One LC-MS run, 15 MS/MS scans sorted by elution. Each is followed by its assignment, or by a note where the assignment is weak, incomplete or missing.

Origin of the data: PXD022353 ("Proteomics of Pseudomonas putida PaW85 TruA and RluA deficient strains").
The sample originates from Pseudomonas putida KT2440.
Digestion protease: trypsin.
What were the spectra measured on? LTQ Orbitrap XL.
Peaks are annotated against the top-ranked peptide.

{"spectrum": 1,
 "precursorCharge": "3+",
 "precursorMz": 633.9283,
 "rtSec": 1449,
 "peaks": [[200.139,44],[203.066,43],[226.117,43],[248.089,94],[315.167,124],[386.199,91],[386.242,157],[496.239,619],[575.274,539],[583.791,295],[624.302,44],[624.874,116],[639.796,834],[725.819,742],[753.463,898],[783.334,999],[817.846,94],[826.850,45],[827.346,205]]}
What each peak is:
internal-DS: 203.066
y2: 248.089
b8++: 496.239
b10++: 575.274
b11++: 639.796
b13++: 725.819
b14++: 783.334
b15-H2O++: 817.846
b15++: 826.850
Matches:
1) RERPEHADSAEGDDSND (confidence 0.90)
Modifications: none | Error: +0.2 ppm | Bond coverage: 6 of 16 | Organism: Pseudomonas putida | Peptide ends: one end was not made by the enzyme | Residues whose order the peaks leave open: R1-D8, S9-A10, G12-D13, N16-D17

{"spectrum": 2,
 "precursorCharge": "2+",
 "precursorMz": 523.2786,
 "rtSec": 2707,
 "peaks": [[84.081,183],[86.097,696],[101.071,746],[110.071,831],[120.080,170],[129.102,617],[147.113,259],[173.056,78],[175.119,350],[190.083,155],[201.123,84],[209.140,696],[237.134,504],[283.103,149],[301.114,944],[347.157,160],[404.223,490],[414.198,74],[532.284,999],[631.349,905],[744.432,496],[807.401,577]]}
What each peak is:
imm L/I: 86.097
imm Q: 101.071
b2: 173.056
y1: 175.119
b3-H2O: 283.103
b3: 301.114
y4: 404.223
b4: 414.198
y5: 532.284
y6: 631.349
y7: 744.432
Matches:
1) DGQLVQGATR via the M+1 peak (confidence 0.99)
Modifications: none | Bond coverage: 6 of 9 | Organism: Pseudomonas putida | Residues whose order the peaks leave open: D1-G2, G7-T9

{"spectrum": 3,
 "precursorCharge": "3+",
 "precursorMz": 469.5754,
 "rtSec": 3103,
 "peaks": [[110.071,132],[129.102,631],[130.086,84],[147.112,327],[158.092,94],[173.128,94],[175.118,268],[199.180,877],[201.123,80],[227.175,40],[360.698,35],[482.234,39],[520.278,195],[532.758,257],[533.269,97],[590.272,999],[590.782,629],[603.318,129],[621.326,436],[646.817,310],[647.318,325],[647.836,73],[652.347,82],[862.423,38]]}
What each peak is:
y1-H2O: 129.102
y1-NH3: 130.086
y1: 147.112
a2: 199.180
b2: 227.175
y9++: 482.234
y10++: 532.758
y11++: 590.272
y12++: 646.817
y12++ iso1: 647.318
y8: 862.423
Matches:
1) LLDTTGGREQGMK via the M+1 peak (confidence 0.99)
Modifications: none | Bond coverage: 6 of 12 | Organism: Pseudomonas putida | Residues whose order the peaks leave open: G6-M12

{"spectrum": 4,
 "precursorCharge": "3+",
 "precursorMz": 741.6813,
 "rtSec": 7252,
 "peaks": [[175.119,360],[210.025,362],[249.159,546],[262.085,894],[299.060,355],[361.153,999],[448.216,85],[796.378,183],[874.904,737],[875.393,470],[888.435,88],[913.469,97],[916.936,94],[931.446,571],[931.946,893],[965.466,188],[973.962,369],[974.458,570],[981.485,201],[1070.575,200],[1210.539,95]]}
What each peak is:
y1: 175.119
b2: 262.085
b3: 361.153
y4: 448.216
y16++: 874.904
y17++: 931.446
y17++ iso1: 931.946
Matches:
1) M[Oxidation]NVISAKDHGEAFNMLESGR via the M+1 peak (confidence 0.90)
Modifications: oxidation on M1 | Bond coverage: 5 of 19 | Organism: Pseudomonas putida | Residues whose order the peaks leave open: M1-N2, S5-L16, E17-G19

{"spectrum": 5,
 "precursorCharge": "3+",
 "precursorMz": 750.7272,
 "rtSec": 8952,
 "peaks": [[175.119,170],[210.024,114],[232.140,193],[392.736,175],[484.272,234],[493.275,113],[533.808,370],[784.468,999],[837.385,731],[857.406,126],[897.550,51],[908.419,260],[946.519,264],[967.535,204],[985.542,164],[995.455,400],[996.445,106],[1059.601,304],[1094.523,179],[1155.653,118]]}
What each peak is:
y1: 175.119
b9-H2O++: 484.272
b9++: 493.275
b10-H2O++: 533.808
y7: 837.385
y8: 908.419
b9-H2O: 967.535
b9: 985.542
y9: 995.455
y10: 1094.523
b11: 1155.653
Matches:
1) AIARFEPVTVAVSAGQYENAR via the M+1 peak (confidence 0.90)
Modifications: none | Bond coverage: 6 of 20 | Organism: Pseudomonas putida | Residues whose order the peaks leave open: A1-T9, V10-A11, G15-A20

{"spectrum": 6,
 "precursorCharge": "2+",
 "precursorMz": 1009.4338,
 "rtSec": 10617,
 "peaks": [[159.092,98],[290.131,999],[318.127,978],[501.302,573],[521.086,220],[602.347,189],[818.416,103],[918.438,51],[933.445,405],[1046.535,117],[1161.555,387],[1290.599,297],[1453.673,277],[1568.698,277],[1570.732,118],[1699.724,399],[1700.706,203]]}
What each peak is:
imm W: 159.092
a2: 290.131
b2: 318.127
y5: 501.302
y6: 602.347
y8: 818.416
y9: 933.445
y10: 1046.535
y11: 1161.555
y12: 1290.599
y13: 1453.673
y14: 1568.698
y15: 1699.724
Matches:
1) MWMDYEDIDTDTPSGIK via the M+1 peak (confidence 0.99)
Modifications: none | Bond coverage: 10 of 16 | Organism: Pseudomonas putida | Residues whose order the peaks leave open: M1-W2, T10-D11, P13-K17

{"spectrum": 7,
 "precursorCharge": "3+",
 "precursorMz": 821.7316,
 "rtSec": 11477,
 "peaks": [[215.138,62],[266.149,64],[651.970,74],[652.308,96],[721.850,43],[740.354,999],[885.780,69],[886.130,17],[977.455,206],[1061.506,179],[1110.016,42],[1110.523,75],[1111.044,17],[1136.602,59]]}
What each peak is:
a2: 215.138
internal-PPA: 266.149
y12++: 721.850
y20+++: 740.354
y17++: 977.455
y19++: 1061.506
y20++: 1110.016
y20++ iso1: 1110.523
Matches:
1) ELPPAPQGNDLGC[Carbamidomethyl]GRELFGFMR via the M+2 peak (confidence 0.60)

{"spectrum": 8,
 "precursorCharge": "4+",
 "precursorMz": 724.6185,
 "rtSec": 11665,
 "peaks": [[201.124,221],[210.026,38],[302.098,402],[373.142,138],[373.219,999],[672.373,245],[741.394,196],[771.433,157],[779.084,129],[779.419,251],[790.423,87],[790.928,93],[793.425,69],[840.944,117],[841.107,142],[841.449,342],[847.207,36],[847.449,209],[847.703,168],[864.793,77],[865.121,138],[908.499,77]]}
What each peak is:
b3: 302.098
b4: 373.142
y3: 373.219
y6: 672.373
y21+++: 741.394
y7: 771.433
y22+++: 779.084
y22+++ iso1: 779.419
y15++: 790.423
y15++ iso1: 790.928
y16++: 840.944
y23+++: 841.107
y16++ iso1: 841.449
y24+++: 864.793
y24+++ iso1: 865.121
y8: 908.499
Matches:
1) DGEAWLFGSHITPLTTASTHVIADPTR via the M+2 peak (confidence 0.90)
Modifications: none | Bond coverage: 10 of 26 | Organism: Pseudomonas putida | Residues whose order the peaks leave open: D1-E3, F7-I11, P13-T19, I22-D24, P25-R27

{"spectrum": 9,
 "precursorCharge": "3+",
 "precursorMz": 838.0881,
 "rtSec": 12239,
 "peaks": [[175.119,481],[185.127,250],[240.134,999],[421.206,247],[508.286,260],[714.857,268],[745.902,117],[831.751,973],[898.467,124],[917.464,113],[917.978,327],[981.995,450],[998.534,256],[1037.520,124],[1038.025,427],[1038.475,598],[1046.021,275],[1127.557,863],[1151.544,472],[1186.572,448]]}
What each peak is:
y1: 175.119
b2-H2O: 240.134
b3: 421.206
y4: 508.286
y12++: 745.902
precursor-H2O+++: 831.751
y7: 898.467
y15++: 917.464
y16++: 981.995
y17-NH3++: 1037.520
y17-NH3++ iso1: 1038.025
y17++: 1046.021
y18++: 1127.557
Matches:
1) EKYQEDLDITHQLFKDFVSR via the M+1 peak (confidence 0.90)
Modifications: none | Bond coverage: 8 of 19 | Organism: Pseudomonas putida | Residues whose order the peaks leave open: E1-K2, D6-D8, I9-L13, F14-D16, F17-S19

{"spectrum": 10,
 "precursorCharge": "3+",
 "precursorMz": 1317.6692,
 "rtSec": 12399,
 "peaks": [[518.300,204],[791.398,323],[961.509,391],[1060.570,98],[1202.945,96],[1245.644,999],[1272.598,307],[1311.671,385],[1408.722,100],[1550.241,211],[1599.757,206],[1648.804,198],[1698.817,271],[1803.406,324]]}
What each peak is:
y4: 518.300
y7: 791.398
y9: 961.509
y10: 1060.570
y12: 1245.644
precursor-NH3+++: 1311.671
y13: 1408.722
y32++: 1648.804
y35++: 1803.406
Matches:
1) TDKPIVVVGSMRPGTAMSADGMLNLYNAVAVASDKQSR via the M+1 peak (confidence 0.60)

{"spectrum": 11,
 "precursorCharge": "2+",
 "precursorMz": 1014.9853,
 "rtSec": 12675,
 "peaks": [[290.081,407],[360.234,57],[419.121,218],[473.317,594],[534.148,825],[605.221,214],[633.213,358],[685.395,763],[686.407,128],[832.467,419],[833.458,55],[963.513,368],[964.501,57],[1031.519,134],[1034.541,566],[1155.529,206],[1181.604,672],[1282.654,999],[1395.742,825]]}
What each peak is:
b2: 290.081
y3: 360.234
b3: 419.121
y4: 473.317
b4: 534.148
a5: 605.221
b5: 633.213
y6: 685.395
y7: 832.467
y9: 1034.541
y10: 1181.604
y11: 1282.654
y12: 1395.742
Matches:
1) C[Carbamidomethyl]EEDVLTFAMFPDIGRK via the M+1 peak (confidence 0.99)
Modifications: carbamidomethylation on C1 | Bond coverage: 11 of 16 | Organism: Pseudomonas putida | Residues whose order the peaks leave open: C1-E2, A9-M10, P12-D13, G15-K17

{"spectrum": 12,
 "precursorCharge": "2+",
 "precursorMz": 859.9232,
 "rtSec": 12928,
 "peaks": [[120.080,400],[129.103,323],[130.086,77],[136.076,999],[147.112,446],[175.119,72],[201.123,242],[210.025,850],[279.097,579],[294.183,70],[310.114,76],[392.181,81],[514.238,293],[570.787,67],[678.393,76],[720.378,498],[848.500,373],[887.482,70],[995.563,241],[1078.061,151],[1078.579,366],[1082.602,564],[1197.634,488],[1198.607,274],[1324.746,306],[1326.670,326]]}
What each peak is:
imm F: 120.080
y1-H2O: 129.103
y1-NH3: 130.086
imm Y: 136.076
y1: 147.112
b2: 279.097
y2: 294.183
b3: 392.181
y5: 678.393
y12++: 720.378
y7: 848.500
y8: 995.563
y9: 1082.602
y10: 1197.634
y11: 1326.670
Matches:
1) YDIEDSFGIDRLFK via the M+1 peak (confidence 0.99)
Modifications: none | Bond coverage: 9 of 13 | Organism: Pseudomonas putida | Residues whose order the peaks leave open: Y1-D2, G8-I9, D10-L12

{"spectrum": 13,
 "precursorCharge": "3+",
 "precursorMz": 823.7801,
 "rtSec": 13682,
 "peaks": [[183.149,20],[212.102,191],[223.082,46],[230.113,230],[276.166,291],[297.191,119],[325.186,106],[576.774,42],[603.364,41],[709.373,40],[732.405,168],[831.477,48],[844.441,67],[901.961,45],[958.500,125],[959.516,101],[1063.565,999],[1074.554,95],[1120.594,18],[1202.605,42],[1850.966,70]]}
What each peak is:
b3-H2O: 212.102
b3: 230.113
y2: 276.166
b4-H2O: 325.186
y15++: 844.441
y16++: 901.961
y17++: 958.500
y19++: 1063.565
Matches:
1) GATIPILDLSMATGLRPLQEDTR via the M+1 peak (confidence 0.90)
Modifications: none | Bond coverage: 6 of 22 | Organism: Pseudomonas putida | Residues whose order the peaks leave open: G1-T3, P5-I6, L9-D21, T22-R23

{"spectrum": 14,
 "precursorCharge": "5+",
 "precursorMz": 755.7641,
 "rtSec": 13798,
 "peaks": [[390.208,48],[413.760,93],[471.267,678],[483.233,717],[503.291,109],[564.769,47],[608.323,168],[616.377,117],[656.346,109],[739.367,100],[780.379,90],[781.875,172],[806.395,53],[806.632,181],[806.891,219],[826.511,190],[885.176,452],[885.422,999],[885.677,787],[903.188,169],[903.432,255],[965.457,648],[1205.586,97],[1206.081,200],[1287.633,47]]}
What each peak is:
y4: 471.267
y8++: 483.233
y9++: 564.769
y5: 608.323
y6: 739.367
y14++: 806.395
y14++ iso1: 806.891
y8: 965.457
Matches:
1) YASDLVEFIREETADHFHLEVAAYPEMHPQAR via the M+3 peak (confidence 0.60)

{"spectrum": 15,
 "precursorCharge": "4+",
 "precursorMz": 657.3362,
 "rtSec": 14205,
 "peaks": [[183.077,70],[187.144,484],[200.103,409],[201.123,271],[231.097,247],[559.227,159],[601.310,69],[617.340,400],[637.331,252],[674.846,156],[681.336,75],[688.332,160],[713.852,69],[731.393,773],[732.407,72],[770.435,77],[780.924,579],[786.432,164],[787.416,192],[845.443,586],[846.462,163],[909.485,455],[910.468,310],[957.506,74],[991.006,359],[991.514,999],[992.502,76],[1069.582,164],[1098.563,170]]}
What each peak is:
b2-NH3: 183.077
b2: 200.103
internal-TE: 231.097
y10++: 617.340
y11++: 674.846
y12++: 731.393
y13++: 780.924
y14++: 845.443
y15++: 909.485
y16++: 991.006
y16++ iso1: 991.514
Matches:
1) AQTETLYQEVLDAQKALEDFRR via the M+2 peak (confidence 0.85)
Modifications: none | Bond coverage: 8 of 21 | Organism: Pseudomonas putida | Residues whose order the peaks leave open: A1-Q2, T3-L6, A13-R22